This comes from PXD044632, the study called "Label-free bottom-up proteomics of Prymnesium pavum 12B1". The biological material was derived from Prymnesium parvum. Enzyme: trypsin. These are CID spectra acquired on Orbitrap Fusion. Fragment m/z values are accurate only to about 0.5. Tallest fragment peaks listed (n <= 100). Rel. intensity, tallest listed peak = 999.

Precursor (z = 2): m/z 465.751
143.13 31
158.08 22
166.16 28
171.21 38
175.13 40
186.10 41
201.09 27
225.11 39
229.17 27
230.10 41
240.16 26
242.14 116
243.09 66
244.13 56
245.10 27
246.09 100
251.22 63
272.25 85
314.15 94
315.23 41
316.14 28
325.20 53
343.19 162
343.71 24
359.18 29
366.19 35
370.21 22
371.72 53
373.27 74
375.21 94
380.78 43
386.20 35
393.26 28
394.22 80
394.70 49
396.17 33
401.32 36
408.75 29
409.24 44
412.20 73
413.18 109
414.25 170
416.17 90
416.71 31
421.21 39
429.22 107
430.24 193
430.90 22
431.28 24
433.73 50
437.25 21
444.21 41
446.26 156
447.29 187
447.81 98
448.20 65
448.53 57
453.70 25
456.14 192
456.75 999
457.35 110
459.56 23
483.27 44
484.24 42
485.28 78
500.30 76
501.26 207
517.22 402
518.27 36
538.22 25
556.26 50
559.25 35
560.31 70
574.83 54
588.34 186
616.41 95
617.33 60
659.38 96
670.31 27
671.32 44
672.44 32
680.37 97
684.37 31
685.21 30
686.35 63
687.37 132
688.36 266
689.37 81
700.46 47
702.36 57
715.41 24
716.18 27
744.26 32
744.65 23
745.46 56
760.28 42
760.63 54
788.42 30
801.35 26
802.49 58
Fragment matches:
175.13 → y1
246.09 → y2
659.38 → y7
416.17 → y9^2+
171.21 → b2
272.25 → b3
158.08 → y1-NH3
229.17 → y2-NH3
413.18 → y4-NH3
143.13 → a2
343.19 → y3 or b4
430.24 → y4 or b5
501.26 → y5 or b6
588.34 → y6 or b7
456.75 → precursor-H2O^2+
Leading candidate: VATASASPAR, 99%
PTMs: none
Molecular formula: C38H67N13O14
Monoisotopic mass: 929.4930 Da
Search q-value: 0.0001
Source protein: EF-hand domain-containing protein (AB1Y20_004025, A0AB34J6M5)
Protein positions: 267-276
Organism: Prymnesium parvum
Observed mass: 929.487 Da
Order not fixed by the main ion series: A4-P8